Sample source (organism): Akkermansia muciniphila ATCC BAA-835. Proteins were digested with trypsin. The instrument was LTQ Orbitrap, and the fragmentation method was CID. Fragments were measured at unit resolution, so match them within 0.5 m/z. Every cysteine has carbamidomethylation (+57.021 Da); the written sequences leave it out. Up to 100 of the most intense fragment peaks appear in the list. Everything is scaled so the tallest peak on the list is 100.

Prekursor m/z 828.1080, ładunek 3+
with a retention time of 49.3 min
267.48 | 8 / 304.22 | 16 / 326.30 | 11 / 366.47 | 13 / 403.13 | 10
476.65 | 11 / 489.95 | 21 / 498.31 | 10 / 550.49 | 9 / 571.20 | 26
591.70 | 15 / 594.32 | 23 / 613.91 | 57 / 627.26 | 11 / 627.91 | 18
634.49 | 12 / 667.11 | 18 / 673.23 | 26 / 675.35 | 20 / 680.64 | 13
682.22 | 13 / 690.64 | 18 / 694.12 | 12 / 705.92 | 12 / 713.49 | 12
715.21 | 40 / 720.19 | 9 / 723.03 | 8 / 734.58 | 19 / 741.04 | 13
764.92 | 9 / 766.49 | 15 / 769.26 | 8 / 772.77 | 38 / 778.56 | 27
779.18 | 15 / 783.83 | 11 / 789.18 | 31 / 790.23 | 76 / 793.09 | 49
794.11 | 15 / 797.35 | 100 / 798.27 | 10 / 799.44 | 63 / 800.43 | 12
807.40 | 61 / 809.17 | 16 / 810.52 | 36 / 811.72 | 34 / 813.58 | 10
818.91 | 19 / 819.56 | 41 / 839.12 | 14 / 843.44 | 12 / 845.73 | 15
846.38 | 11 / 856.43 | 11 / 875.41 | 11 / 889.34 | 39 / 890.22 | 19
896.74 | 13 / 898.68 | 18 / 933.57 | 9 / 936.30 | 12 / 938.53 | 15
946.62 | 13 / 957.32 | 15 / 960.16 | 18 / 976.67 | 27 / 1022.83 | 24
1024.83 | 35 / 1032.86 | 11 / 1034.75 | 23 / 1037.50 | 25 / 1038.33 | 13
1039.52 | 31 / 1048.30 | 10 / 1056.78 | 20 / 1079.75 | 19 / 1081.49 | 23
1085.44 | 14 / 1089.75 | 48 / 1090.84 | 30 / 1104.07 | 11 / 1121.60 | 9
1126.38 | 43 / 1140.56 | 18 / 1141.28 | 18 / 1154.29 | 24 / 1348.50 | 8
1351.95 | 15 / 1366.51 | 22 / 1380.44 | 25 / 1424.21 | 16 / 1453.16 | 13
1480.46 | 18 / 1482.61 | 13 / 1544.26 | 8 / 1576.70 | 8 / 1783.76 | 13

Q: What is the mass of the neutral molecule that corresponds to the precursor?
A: Multiplying (m/z − 1.00728) by 3 gives a neutral mass of 2481.302 Da.

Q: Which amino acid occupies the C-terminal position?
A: Residue: arginine (R).

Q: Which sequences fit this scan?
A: {"NYLVTDHPSLILNLVDGSNLER": "very strong"}

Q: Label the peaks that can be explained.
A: 304.22 y2, 627.26 b11²⁺, 675.35 y6, 741.04 b13²⁺, 790.23 y7, 797.35 b14²⁺, 843.44 b7, 889.34 y8 or y16²⁺, 946.62 y17²⁺, 976.67 b18²⁺, 1024.83 b19-H2O²⁺, 1089.75 b20²⁺, 1140.56 b10

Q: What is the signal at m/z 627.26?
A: m/z 627.26 is due to b11²⁺, that is, the first 11 residues (NYLVTDHPSLI), charge 2+.

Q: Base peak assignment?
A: The peak at m/z 797.35 is b14²⁺: the first 14 residues (NYLVTDHPSLILNL), charge 2+.

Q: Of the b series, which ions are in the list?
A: b7, b10, b11, b13, b14, b18 and b20.

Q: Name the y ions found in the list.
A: y2, y6, y7 and y17.